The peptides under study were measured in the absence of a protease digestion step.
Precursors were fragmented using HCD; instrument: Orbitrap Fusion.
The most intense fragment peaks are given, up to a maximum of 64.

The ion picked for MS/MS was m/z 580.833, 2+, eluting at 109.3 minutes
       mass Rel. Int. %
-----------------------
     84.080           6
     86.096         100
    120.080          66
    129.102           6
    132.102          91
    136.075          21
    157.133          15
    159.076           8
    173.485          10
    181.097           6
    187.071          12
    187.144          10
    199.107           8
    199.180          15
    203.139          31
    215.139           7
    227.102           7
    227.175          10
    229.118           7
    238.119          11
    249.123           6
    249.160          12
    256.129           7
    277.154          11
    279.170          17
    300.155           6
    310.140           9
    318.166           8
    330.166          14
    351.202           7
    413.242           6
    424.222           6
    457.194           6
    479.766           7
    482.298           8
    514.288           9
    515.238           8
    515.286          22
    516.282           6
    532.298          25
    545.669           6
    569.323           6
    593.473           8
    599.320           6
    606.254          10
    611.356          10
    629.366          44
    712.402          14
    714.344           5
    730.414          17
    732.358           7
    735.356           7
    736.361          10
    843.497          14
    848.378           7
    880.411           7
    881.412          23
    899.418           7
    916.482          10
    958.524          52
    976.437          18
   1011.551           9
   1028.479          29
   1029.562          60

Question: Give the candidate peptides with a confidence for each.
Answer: ILGPTFTLDAL
How sure: 99%

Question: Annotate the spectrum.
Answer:
86.096: imm. L/I
132.102: y1
120.080: imm. F
1029.562: b10
958.524: b9
629.366: b6
203.139: y2
532.298: y5
730.414: b7
199.180: a2
843.497: b8
712.402: b7-H2O
330.166: TLD internal
187.071: DA internal
238.119: GPT-H2O internal
187.144: TL-CO internal
611.356: b6-H2O
916.482: y9-H2O
227.175: b2
1011.551: b10-H2O
514.288: y5-H2O
159.076: DA-CO internal
318.166: y3
199.107: PT internal
482.298: b5
215.139: TL internal
229.118: LD internal
256.129: GPT internal
300.155: y3-H2O
249.123: TF internal
181.097: PT-H2O internal
413.242: y4-H2O

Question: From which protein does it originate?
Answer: 3-hydroxy-3-methylglutaryl-coenzyme A reductase (HMGCR, P04035), residues 163 to 173.